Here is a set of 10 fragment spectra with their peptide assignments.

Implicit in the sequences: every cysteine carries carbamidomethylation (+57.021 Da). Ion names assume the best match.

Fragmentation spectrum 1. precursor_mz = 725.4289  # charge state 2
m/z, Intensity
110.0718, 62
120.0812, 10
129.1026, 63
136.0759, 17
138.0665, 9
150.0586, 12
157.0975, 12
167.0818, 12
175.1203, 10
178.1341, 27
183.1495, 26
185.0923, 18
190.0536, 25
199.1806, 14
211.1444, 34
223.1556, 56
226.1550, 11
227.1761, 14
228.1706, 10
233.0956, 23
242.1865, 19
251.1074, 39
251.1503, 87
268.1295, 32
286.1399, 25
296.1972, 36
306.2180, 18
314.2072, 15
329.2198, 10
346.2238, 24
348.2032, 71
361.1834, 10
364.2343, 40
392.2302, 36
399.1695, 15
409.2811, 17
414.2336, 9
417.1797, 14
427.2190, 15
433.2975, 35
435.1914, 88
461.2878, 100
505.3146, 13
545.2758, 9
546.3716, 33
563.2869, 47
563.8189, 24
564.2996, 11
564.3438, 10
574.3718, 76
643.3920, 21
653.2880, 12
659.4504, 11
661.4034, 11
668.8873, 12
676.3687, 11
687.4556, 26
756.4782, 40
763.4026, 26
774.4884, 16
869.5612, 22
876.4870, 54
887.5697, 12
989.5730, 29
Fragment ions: {"150.0586": "y1 +M", "251.1074": "y2 +T", "435.1914": "y4 +PS", "563.2869": "y5 +K", "676.3687": "y6 +I", "763.4026": "y7 +S", "876.4870": "y8 +I", "989.5730": "y9 +I", "563.8189": "y10(2+) +H", "668.8873": "y12(2+) +PL", "211.1444": "b2 +IP", "461.2878": "b4 +LH", "574.3718": "b5 +I", "687.4556": "b6 +I", "774.4884": "b7 +S", "887.5697": "b8 +I", "233.0956": "y2-18", "417.1797": "y4-18", "545.2758": "y5-18", "306.2180": "b3-18", "756.4782": "b7-18", "869.5612": "b8-18", "183.1495": "a2", "157.0975": "internal PS-28", "167.0818": "internal PS-18", "185.0923": "internal PS", "199.1806": "internal II-28", "223.1556": "internal LH-28", "226.1550": "internal KP", "227.1761": "internal II", "242.1865": "internal IK", "251.1503": "internal LH", "268.1295": "internal PST-18", "286.1399": "internal PST", "296.1972": "internal IIS-18", "314.2072": "internal IIS", "329.2198": "internal SIK", "348.2032": "internal PLH", "364.2343": "internal LHI", "414.2336": "internal KPST", "661.4034": "internal PLHIIS", "110.0718": "Imm-H"}
Rank 1: IPLHIISIKPSTM
Estimated probability: 99%

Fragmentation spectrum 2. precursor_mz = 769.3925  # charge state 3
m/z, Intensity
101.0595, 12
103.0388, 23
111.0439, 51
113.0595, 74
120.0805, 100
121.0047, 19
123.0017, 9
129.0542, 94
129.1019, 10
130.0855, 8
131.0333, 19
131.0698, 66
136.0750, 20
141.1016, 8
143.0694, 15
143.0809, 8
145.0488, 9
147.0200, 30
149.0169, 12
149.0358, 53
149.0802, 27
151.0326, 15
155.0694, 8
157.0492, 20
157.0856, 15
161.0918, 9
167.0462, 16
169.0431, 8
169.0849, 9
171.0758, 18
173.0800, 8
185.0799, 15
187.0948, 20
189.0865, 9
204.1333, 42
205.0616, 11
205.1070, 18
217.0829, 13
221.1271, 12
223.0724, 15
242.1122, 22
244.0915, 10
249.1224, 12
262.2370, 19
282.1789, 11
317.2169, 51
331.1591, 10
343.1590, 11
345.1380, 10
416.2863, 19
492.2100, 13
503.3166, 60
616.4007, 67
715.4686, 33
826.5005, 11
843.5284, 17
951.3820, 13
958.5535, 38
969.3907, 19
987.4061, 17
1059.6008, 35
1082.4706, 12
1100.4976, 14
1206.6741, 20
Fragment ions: {"204.1333": "y2 +KG", "317.2169": "y3 +L", "416.2863": "y4 +V", "503.3166": "y5 +S", "616.4007": "y6 +L", "715.4686": "y7 +V", "843.5284": "y8 +Q", "958.5535": "y9 +D", "1059.6008": "y10 +T", "1206.6741": "y11 +F", "189.0865": "b2 +ST", "331.1591": "b4 +AA", "987.4061": "b10", "1100.4976": "b11 +I", "826.5005": "y8-17", "171.0758": "b2-18", "242.1122": "b3-18", "969.3907": "b10-18", "1082.4706": "b11-18", "161.0918": "a2", "143.0809": "internal AA", "217.0829": "internal TD", "221.1271": "internal FT-28", "244.0915": "internal DQ", "249.1224": "internal FT", "343.1590": "internal DQV", "345.1380": "internal TDQ", "492.2100": "internal FTDQ", "120.0805": "Imm-F", "136.0750": "Imm-Y"}
Rank 1: STAAM[Oxidation]STYTGIFTDQVLSVLKG
Estimated probability: 99%

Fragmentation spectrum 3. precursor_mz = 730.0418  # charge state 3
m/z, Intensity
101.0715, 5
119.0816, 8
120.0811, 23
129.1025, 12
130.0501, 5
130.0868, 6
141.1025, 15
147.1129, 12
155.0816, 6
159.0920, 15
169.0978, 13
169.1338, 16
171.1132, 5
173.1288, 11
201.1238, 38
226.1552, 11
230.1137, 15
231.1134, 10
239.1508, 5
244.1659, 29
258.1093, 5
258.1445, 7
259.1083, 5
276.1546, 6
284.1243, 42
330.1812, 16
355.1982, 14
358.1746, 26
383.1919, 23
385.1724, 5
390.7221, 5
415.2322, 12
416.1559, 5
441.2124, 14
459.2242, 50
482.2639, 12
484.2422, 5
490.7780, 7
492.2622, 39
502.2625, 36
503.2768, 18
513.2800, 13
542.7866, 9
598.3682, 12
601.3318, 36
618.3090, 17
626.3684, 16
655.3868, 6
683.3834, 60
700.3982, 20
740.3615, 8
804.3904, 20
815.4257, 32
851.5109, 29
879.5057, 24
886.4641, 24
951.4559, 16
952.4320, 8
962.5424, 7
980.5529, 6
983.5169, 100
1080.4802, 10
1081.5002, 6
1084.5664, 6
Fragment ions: {"147.1129": "y1 +K", "244.1659": "y2 +P", "415.2322": "y4 +GN", "502.2625": "y5 +S", "601.3318": "y6 +V", "700.3982": "y7 +V", "815.4257": "y8 +D", "886.4641": "y9 +A", "983.5169": "y10 +P", "492.2622": "y10(2+)", "1084.5664": "y11 +T", "542.7866": "y11(2+)", "129.1025": "y1-18", "130.0868": "y1-17", "226.1552": "y2-18", "141.1025": "internal PA-28", "169.0978": "internal PA", "171.1132": "internal LG", "173.1288": "internal VT-28", "201.1238": "internal VT", "284.1243": "internal PAD", "358.1746": "internal VSGN", "383.1919": "internal PADV", "385.1724": "internal TPAD", "482.2639": "internal PADVV", "101.0715": "Imm-Q", "120.0811": "Imm-F"}
Rank 1: DKLGCRQFVTPADVVSGNPK
Estimated probability: 90%

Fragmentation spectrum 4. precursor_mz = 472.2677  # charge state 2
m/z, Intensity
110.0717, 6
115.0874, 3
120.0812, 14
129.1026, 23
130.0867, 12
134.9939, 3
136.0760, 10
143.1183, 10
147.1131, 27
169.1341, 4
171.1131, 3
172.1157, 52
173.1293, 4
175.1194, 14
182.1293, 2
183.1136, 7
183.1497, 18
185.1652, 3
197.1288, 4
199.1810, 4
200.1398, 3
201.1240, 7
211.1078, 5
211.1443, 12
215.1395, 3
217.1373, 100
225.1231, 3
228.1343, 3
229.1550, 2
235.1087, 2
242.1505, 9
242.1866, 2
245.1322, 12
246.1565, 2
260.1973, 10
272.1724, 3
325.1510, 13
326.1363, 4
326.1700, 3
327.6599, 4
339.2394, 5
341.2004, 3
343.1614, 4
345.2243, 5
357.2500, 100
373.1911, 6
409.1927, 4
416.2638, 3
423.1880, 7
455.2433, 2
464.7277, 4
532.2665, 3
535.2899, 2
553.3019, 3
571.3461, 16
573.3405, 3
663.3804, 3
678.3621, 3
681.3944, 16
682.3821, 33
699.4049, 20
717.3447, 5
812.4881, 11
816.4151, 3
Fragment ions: {"147.1131": "y1 +K", "260.1973": "y2 +L", "357.2500": "y3 +P", "571.3461": "y5 +VD", "699.4049": "y6 +Q", "812.4881": "y7 +L", "245.1322": "b2 +ML", "373.1911": "b3 +Q", "129.1026": "y1-18", "130.0867": "y1-17", "242.1866": "y2-18", "339.2394": "y3-18", "681.3944": "y6-18", "682.3821": "y6-17", "341.2004": "y6-18(2+)", "217.1373": "a2", "183.1497": "internal PL-28", "200.1398": "internal QV-28", "211.1443": "internal PL", "228.1343": "internal QV", "242.1505": "internal LQ", "326.1700": "internal DPL", "343.1614": "internal QVD"}
Rank 1: MLQVDPLK
Estimated probability: 99%

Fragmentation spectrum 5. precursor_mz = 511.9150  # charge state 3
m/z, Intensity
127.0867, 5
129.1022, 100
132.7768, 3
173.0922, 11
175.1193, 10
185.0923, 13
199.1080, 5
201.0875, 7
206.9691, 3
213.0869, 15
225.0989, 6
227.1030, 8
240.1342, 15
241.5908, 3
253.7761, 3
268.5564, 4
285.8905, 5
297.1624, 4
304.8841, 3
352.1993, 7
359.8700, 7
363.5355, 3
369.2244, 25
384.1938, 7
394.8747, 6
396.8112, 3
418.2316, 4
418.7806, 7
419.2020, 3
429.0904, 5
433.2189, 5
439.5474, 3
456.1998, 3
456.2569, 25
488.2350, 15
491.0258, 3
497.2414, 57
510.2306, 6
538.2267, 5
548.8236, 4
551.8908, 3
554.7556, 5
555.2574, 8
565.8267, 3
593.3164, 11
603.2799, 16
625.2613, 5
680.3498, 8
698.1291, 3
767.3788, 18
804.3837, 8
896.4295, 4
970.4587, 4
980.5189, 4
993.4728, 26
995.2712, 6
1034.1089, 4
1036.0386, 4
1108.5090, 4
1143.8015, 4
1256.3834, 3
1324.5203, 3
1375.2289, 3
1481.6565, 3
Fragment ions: {"175.1193": "y1 +R", "369.2244": "y3 +PP", "456.2569": "y4 +S", "593.3164": "y5 +H", "297.1624": "y5(2+)", "680.3498": "y6 +S", "767.3788": "y7 +S", "384.1938": "y7(2+)", "896.4295": "y8 +E", "993.4728": "y9 +P", "497.2414": "y9(2+)", "1108.5090": "y10 +D", "554.7556": "y10(2+)", "603.2799": "y11(2+) +P", "201.0875": "b2 +AE", "352.1993": "y3-17", "488.2350": "y9-18(2+)", "173.0922": "a2", "185.0923": "internal SP", "199.1080": "internal PE-28", "213.0869": "internal PD", "225.0989": "internal SH", "227.1030": "internal PE", "419.2020": "internal HSPP", "538.2267": "internal PESSH", "625.2613": "internal PESSHS"}
Rank 1: AEKPDPESSHSPPR
Estimated probability: 99%

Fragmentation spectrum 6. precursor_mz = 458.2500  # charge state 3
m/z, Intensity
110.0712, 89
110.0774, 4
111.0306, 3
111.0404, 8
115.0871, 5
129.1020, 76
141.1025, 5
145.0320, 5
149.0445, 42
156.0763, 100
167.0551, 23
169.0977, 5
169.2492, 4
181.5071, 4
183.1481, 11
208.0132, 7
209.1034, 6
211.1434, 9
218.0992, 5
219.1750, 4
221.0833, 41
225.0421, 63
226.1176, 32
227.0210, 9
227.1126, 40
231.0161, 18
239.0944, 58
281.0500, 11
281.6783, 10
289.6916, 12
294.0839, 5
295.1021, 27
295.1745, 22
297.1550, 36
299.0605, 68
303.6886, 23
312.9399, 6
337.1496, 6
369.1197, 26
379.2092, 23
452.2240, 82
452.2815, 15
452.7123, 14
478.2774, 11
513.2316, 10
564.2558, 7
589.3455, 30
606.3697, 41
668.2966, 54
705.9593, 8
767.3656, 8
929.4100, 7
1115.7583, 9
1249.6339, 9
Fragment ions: {"156.0763": "y1 +H", "227.1126": "y2 +A", "452.2240": "y4 +PQ", "668.2966": "y6 +SE", "767.3656": "y7 +V", "452.7123": "y8(2+) +H", "606.3697": "b5", "303.6886": "b5(2+)", "209.1034": "y2-18", "218.0992": "y4-17(2+)", "211.1434": "b2-17", "452.2815": "b4-17", "589.3455": "b5-17", "295.1745": "b5-17(2+)", "226.1176": "internal PQ", "297.1550": "internal PQA", "379.2092": "internal LQH", "478.2774": "internal VLQH", "110.0712": "Imm-H"}
Rank 1: KVLQHVSEPQAH
Estimated probability: 99%

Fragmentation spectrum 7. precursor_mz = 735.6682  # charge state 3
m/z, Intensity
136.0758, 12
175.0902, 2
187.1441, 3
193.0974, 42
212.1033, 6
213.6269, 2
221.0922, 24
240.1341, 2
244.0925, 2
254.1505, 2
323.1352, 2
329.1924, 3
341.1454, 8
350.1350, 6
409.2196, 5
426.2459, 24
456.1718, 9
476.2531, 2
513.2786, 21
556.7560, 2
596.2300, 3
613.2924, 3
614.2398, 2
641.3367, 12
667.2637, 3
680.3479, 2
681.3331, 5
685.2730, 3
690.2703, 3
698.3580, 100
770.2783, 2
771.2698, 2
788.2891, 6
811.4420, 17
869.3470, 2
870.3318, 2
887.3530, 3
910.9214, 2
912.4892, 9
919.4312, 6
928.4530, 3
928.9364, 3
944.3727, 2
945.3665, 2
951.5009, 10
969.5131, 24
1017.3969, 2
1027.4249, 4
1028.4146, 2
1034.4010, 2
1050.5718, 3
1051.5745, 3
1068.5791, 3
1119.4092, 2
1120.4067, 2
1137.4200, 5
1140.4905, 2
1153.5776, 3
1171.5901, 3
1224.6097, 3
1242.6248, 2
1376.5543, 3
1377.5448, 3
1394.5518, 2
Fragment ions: {"329.1924": "y3 +GPR", "426.2459": "y4 +P", "213.6269": "y4(2+)", "513.2786": "y5 +S", "641.3367": "y6 +Q", "698.3580": "y7 +G", "811.4420": "y8 +L", "912.4892": "y9 +T", "969.5131": "y10 +G", "1068.5791": "y11 +V", "1137.4200": "b10", "1394.5518": "b13 +VGT", "409.2196": "y4-17", "680.3479": "y7-18", "681.3331": "y7-17", "951.5009": "y10-18", "476.2531": "y10-18(2+)", "1050.5718": "y11-18", "1119.4092": "b10-18", "1376.5543": "b13-18", "212.1033": "internal PN", "244.0925": "internal NE", "323.1352": "internal EPN-18", "341.1454": "internal EPN", "456.1718": "internal PNED", "614.2398": "internal PNEDGT", "136.0758": "Imm-Y", "1051.5745": "y11-18+i", "1120.4067": "b10-18+i"}
Rank 1: YEPNEDGTACVGTLGQSPGPR
Estimated probability: 90%

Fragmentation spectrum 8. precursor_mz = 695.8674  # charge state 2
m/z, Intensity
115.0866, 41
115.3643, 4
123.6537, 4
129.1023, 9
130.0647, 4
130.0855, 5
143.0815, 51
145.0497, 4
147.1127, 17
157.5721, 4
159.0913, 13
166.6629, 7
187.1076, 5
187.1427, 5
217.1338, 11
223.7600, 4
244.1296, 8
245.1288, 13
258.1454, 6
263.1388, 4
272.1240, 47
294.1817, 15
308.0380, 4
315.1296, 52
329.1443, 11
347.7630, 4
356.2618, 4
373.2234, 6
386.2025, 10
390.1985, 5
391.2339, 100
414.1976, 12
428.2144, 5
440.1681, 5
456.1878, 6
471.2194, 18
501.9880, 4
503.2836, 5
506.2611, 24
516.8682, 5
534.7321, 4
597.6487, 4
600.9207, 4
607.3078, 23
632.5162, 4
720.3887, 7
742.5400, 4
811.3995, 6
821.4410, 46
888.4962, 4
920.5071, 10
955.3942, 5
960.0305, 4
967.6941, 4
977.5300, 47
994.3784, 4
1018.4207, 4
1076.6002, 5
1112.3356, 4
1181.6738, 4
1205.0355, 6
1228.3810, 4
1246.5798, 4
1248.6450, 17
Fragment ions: {"147.1127": "y1 +K", "294.1817": "y2 +F", "391.2339": "y3 +P", "506.2611": "y4 +D", "607.3078": "y5 +T", "720.3887": "y6 +I", "821.4410": "y7 +T", "920.5071": "y8 +V", "977.5300": "y9 +G", "1076.6002": "y10 +V", "1248.6450": "y12 +GD", "143.0815": "b1 +[Carbamyl]-V", "315.1296": "b3 +GD", "414.1976": "b4 +V", "471.2194": "b5 +G", "129.1023": "y1-18", "130.0855": "y1-17", "373.2234": "y3-18", "115.0866": "a1", "386.2025": "a4", "217.1338": "internal PF-28", "245.1288": "internal PF", "258.1454": "internal GVT", "272.1240": "internal GDV", "329.1443": "internal GDVG"}
Rank 1: [Carbamyl]-VGDVGVTITDPFK
Estimated probability: 99%

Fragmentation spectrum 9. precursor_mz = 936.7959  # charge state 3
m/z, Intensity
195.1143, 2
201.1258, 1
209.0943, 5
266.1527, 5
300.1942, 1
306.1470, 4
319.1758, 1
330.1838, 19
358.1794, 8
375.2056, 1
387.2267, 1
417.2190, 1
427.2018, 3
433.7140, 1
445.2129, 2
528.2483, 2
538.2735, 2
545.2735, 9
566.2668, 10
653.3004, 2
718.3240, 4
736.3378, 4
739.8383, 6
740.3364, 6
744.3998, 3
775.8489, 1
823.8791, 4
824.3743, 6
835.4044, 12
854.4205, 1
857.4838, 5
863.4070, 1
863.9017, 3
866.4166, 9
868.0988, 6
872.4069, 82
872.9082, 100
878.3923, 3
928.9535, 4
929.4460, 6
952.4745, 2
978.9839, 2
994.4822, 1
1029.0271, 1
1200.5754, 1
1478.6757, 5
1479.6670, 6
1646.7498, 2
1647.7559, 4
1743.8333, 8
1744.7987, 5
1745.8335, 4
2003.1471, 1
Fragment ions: {"319.1758": "y3 +GSR", "545.2735": "y5 +PE", "866.4166": "y8 +PSH", "433.7140": "y8(2+)", "994.4822": "y9 +Q", "1478.6757": "y13", "739.8383": "y13(2+)", "1646.7498": "y15 +PA", "823.8791": "y15(2+)", "1743.8333": "y16 +P", "872.4069": "y16(2+)", "928.9535": "y17(2+) +I", "209.0943": "b2 +[Gln->pyro-Glu]-QP", "306.1470": "b3 +P", "566.2668": "b5 +PY", "653.3004": "b6 +S", "528.2483": "y5-17", "863.4070": "y16-18(2+)", "863.9017": "y16-17(2+)", "736.3378": "b7-18", "835.4044": "b8-18", "538.2735": "a5", "195.1143": "internal PP", "201.1258": "internal TV", "266.1527": "internal PPA", "300.1942": "internal TVV", "358.1794": "internal PPY", "387.2267": "internal STVV", "445.2129": "internal PPYS", "740.3364": "y13(2+)+i", "824.3743": "y15(2+)+i", "872.9082": "y16(2+)+i", "1479.6670": "y13+i"}
Rank 1: [Gln->pyro-Glu]-QPPPYSTVVIPPAPEEEQPSHPEGSR
Estimated probability: 90%

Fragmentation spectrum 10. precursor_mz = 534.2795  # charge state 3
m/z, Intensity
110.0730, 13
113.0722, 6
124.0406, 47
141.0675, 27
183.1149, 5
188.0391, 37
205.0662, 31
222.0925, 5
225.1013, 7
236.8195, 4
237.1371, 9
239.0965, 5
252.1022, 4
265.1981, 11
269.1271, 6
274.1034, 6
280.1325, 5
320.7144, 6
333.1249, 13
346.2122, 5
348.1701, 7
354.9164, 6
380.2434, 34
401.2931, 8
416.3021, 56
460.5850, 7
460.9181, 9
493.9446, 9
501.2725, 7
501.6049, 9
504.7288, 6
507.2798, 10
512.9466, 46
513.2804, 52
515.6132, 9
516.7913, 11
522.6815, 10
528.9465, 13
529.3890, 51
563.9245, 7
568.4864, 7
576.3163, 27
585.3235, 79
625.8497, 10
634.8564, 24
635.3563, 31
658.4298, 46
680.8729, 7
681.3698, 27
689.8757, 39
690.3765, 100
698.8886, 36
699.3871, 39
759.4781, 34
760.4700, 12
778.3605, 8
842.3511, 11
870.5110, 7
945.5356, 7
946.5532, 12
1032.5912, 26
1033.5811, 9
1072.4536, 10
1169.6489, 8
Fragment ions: {"416.3021": "y3 +LRK", "529.3890": "y4 +I", "265.1981": "y4(2+)", "658.4298": "y5 +E", "759.4781": "y6 +T", "380.2434": "y6(2+)", "945.5356": "y8 +GE", "1032.5912": "y9 +S", "516.7913": "y9(2+)", "1169.6489": "y10 +H", "585.3235": "y10(2+)", "634.8564": "y11(2+) +V", "698.8886": "y12(2+) +Q", "205.0662": "b2 +GM[Oxidation]", "333.1249": "b3 +Q", "842.3511": "b8", "1072.4536": "b10 +TE", "320.7144": "y5-18(2+)", "870.5110": "y7-18", "576.3163": "y10-18(2+)", "625.8497": "y11-18(2+)", "689.8757": "y12-18(2+)", "690.3765": "y12-17(2+)", "141.0675": "b2-64", "269.1271": "b3-64", "778.3605": "b8-64", "512.9466": "precursor-64(3+)", "225.1013": "internal HS", "237.1371": "internal VH", "274.1034": "internal SGE", "110.0730": "Imm-H", "513.2804": "precursor-64(3+)+i", "635.3563": "y11(2+)+i", "699.3871": "y12(2+)+i"}
Rank 1: GM[Oxidation]QVHSGETEILRK
Estimated probability: 99%

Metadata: The sample comes from Homo sapiens. The spectra were recorded with HCD fragmentation.